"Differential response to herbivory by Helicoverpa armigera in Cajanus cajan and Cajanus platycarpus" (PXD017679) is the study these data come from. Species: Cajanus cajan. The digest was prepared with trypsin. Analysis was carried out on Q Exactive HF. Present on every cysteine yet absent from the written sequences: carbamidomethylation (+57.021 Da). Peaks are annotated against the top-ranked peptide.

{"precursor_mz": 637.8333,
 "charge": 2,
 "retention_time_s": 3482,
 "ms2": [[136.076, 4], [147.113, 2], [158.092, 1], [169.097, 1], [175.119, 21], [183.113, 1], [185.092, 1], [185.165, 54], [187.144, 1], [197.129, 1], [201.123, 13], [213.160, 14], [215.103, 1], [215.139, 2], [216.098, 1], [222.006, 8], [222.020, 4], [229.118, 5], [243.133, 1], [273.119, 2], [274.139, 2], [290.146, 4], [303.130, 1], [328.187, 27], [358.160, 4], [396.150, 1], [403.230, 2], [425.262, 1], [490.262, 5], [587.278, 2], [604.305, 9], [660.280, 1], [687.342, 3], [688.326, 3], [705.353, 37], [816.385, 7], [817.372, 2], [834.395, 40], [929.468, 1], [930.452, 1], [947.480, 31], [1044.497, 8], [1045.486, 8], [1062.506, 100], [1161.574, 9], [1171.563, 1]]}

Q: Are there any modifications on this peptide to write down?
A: No, none to report.

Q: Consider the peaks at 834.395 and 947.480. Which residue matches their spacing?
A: Subtraction gives 113.085, which matches the residue mass of leucine or isoleucine (L/I) (113.084).

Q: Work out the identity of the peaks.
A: y1 +R 175.119, y7 834.395, y8 +I 947.480, y9 +D 1062.506, y10 +V 1161.574, b2 +LV 213.160, b3 +D 328.187, y1-NH3 158.092, y7-H2O 816.385, y7-NH3 817.372, y8-H2O 929.468, y8-NH3 930.452, y9-H2O 1044.497, y9-NH3 1045.486, a2 185.165, int DI-CO 201.123, int VD 215.103, int DI 229.118

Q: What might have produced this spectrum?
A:
  LVDIVQTDSER (95%)